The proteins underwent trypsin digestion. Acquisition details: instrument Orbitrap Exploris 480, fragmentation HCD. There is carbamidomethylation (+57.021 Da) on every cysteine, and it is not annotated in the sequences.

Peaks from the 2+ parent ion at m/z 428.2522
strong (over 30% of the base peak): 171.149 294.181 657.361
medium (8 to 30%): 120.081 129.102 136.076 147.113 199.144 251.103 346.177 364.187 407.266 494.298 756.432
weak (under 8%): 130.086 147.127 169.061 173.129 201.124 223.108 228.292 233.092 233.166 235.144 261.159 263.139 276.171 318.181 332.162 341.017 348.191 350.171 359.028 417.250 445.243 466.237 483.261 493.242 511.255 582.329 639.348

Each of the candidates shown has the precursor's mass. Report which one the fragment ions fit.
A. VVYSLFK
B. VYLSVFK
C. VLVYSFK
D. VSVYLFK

A, peptide VVYSLFK. In terms of matched b and y ions, the counts are 7 for A, 4 for B, 3 for C and 4 for D.

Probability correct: 0.99
Labelled peaks:
| m/z | ion |
|---|---|
| 171.15 | a2 |
| 294.18 | y2 |
| 657.36 | y5 |
| 346.18 | YSL-H2O internal |
| 199.14 | b2 |
| 147.11 | y1 |
| 494.30 | y4 |
| 136.08 | immonium Y |
| 756.43 | y6 |
| 129.10 | y1-H2O |
| 407.27 | y3 |
| 251.10 | YS internal |
| 120.08 | immonium F |
| 364.19 | YSL internal |
| 130.09 | y1-NH3 |
| 276.17 | y2-H2O |
| 233.09 | YS-H2O internal |
| 350.17 | VYS internal |
| 332.16 | VYS-H2O internal |
| 235.14 | VY-CO internal |
| 233.17 | LF-CO internal |
| 201.12 | SL internal |
| 263.14 | VY internal |
| 348.19 | SLF internal |
| 639.35 | y5-H2O |
| 223.11 | YS-CO internal |
| 173.13 | SL-CO internal |
| 261.16 | LF internal |
| 511.26 | YSLF internal |